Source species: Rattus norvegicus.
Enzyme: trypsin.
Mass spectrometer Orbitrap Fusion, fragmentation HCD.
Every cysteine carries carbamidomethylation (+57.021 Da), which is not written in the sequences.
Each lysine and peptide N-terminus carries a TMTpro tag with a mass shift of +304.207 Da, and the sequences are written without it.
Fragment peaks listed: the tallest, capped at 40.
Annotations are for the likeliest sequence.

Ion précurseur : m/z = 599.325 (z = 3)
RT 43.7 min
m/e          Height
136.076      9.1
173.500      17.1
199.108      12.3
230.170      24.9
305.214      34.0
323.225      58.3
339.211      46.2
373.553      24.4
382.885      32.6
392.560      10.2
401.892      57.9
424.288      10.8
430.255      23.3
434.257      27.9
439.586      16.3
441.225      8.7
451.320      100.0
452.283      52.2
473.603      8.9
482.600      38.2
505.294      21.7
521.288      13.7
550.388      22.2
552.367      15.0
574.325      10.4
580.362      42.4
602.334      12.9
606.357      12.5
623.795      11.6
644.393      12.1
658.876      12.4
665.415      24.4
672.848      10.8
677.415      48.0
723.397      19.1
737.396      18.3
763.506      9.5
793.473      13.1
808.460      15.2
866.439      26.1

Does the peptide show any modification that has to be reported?
None to report.

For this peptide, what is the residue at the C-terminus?
Lysine, K.

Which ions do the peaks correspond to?
305.214 [intact tag], 424.288 [a1], 451.320 [y1], 452.283 [b1], 521.288 [y6-H2O(2+)], 550.388 [y2], 606.357 [b3], 623.795 [b8(2+)], 665.415 [y3], 672.848 [y9(2+)], 737.396 [b4], 793.473 [y4], 866.439 [b5]

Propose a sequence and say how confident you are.
1) FPGMEHQDVK - confident

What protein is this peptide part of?
RAS protein activator like 1 (Rasal1, D3ZHY9), residues 451 to 460.